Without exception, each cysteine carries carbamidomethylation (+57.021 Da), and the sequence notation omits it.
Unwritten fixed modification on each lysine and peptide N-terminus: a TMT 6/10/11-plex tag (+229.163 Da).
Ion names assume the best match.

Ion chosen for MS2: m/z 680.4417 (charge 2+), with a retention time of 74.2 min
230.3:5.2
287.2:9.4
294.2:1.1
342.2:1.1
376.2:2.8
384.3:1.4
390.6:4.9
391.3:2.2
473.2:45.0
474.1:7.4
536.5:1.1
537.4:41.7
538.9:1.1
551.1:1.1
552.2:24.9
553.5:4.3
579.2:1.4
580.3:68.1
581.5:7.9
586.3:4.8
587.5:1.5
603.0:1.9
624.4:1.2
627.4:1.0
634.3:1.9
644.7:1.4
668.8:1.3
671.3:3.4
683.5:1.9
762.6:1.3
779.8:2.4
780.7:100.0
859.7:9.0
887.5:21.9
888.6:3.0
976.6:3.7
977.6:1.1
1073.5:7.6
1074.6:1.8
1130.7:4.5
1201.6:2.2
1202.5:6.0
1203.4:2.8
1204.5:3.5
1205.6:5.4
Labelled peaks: 376.2 y1; 473.2 y2; 586.3 y3; 780.7 y5; 976.6 y7; 1073.5 y8; 537.4 y8++; 287.2 b1; 580.3 b4; 887.5 b7; 552.2 a4; 671.3 precursor-H2O++; 474.1 y2 M+1; 581.5 b4 M+1; 587.5 y3 M+1; 888.6 b7 M+1; 977.6 y7 M+1; 1074.6 y8 M+1
Best match: GPPVPPLPK [firm]
Mods: only the fixed ones
Formula: C60[13C]8H112N12[15N]2O14
Calculated monoisotopic mass: 1358.8692 Da
Matched intensity: 83%
Cleavages seen: 6 of 8

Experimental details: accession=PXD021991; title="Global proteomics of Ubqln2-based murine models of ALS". Species listed for the study: Homo sapiens and Mus musculus. The study asks how loss or mutation of the proteasome shuttle UBQLN2, linked to familial ALS/FTD, changes the proteome of mouse neural tissue. This dataset is one TMT10-plex of hippocampus from Ubqln2 knockout and wild-type littermate male mice. It was split into 12 high-pH reversed-phase fractions, each analysed by SPS-MS3. For digestion, trypsin was used. The data were collected using CID fragmentation. Fragments were measured at unit resolution, so match them within 0.5 m/z.